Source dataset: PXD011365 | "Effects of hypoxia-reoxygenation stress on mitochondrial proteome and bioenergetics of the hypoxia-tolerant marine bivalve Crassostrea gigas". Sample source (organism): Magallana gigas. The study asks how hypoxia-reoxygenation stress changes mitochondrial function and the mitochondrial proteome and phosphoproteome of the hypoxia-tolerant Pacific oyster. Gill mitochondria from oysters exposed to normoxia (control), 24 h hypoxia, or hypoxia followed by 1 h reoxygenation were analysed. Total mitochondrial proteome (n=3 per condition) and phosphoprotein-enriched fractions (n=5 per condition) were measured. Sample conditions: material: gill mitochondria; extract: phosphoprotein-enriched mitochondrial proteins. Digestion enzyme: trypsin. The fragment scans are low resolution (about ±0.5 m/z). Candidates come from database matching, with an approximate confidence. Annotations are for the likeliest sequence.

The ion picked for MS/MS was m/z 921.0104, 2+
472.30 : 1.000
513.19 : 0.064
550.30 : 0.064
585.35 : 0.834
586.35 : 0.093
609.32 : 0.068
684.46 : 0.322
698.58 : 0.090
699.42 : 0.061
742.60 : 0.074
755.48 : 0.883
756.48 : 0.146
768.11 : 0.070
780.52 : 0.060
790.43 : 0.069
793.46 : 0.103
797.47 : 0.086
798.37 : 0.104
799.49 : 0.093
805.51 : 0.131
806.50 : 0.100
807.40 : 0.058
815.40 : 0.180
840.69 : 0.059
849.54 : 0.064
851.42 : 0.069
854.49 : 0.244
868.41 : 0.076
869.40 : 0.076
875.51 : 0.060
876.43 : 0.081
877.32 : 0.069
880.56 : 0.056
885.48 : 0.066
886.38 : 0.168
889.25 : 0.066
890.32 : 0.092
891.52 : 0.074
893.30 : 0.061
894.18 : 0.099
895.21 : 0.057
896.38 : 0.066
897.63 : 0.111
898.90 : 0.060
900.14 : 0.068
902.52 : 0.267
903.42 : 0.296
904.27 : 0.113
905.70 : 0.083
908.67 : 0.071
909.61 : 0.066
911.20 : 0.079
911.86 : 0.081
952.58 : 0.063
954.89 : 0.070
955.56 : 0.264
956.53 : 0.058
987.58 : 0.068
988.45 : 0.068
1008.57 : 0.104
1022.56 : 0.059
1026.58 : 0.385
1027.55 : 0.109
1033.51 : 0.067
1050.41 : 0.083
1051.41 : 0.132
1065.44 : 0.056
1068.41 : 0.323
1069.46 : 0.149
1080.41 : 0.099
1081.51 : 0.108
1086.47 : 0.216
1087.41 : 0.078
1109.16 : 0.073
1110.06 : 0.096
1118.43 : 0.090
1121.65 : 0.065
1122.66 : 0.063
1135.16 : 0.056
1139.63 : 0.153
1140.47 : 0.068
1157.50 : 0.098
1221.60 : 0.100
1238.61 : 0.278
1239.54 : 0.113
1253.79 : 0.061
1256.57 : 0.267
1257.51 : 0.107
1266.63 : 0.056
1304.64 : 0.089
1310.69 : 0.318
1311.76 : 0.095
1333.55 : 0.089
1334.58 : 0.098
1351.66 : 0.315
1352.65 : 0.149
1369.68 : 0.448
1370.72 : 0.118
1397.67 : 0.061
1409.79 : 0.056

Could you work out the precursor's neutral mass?
(m/z − 1.00728) × 2 = 1840.006 Da.

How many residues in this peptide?
Number of residues: 18.

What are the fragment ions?
472.30 -> y4+, 755.48 -> y7+, 585.35 -> y5+, 1369.68 -> b14+, 1026.58 -> y10+, 1068.41 -> b11-H2O+, 684.46 -> y6+, 1310.69 -> y13+, 1351.66 -> b14-H2O+, 1238.61 -> b13-H2O+, 1256.57 -> b13+, 955.56 -> y9+, 854.49 -> y8+, 1086.47 -> b11+, 815.40 -> b8+, 886.38 -> b9+, 1139.63 -> y11+, 756.48 -> y7+ isotope, 1370.72 -> b14+ isotope, 1027.55 -> y10+ isotope, 1257.51 -> b13+ isotope, 1008.57 -> y10-H2O+, 798.37 -> b8-NH3+, 1157.50 -> b12+, 1311.76 -> y13+ isotope, 586.35 -> y5+ isotope, 911.86 -> p-H2O++, 1087.41 -> b11+ isotope, 869.40 -> b9-NH3+, 868.41 -> b9-H2O+, 987.58 -> b10+, 1121.65 -> y11-H2O+, 513.19 -> b5-H2O+, 1253.79 -> y12+, 956.53 -> y9+ isotope, 1409.79 -> y14+

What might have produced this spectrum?
1) DQTSVGNLATVAVLPISR | 99%